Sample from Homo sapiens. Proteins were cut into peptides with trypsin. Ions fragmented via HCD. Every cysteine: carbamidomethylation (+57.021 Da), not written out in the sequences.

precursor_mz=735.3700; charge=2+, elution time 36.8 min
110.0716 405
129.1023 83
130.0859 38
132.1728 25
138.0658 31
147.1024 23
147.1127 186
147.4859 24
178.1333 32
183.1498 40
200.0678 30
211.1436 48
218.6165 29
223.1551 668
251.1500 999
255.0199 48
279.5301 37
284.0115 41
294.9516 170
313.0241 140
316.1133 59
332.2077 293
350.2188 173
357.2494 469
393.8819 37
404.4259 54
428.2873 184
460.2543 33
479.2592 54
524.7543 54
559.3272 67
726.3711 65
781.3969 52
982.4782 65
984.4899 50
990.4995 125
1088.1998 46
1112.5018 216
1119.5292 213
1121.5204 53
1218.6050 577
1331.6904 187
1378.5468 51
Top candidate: HLVESTNEMAPLK as its M+1 isotope - 90%
Modifications: none
Backbone bonds with an ion: 8 of 12
Residues the ladder does not order: S5-E8, P11-L12
Peak assignments:
110.0716 405 imm H
129.1023 83 y1-H2O
130.0859 38 y1-NH3
132.1728 25 unassigned
138.0658 31 unassigned
147.1024 23 unassigned
147.1127 186 y1
147.4859 24 unassigned
178.1333 32 unassigned
183.1498 40 PL-CO internal
200.0678 30 unassigned
211.1436 48 PL internal
218.6165 29 unassigned
223.1551 668 a2
251.1500 999 b2
255.0199 48 unassigned
279.5301 37 unassigned
284.0115 41 unassigned
294.9516 170 unassigned
313.0241 140 unassigned
316.1133 59 unassigned
332.2077 293 b3-H2O
350.2188 173 b3
357.2494 469 y3
393.8819 37 unassigned
404.4259 54 unassigned
428.2873 184 y4
460.2543 33 unassigned
479.2592 54 b4
524.7543 54 unassigned
559.3272 67 y5
726.3711 65 prec-NH3++
781.3969 52 unassigned
982.4782 65 unassigned
984.4899 50 unassigned
990.4995 125 y9
1088.1998 46 unassigned
1112.5018 216 b10
1119.5292 213 y10
1121.5204 53 unassigned
1218.6050 577 y11
1331.6904 187 y12
1378.5468 51 unassigned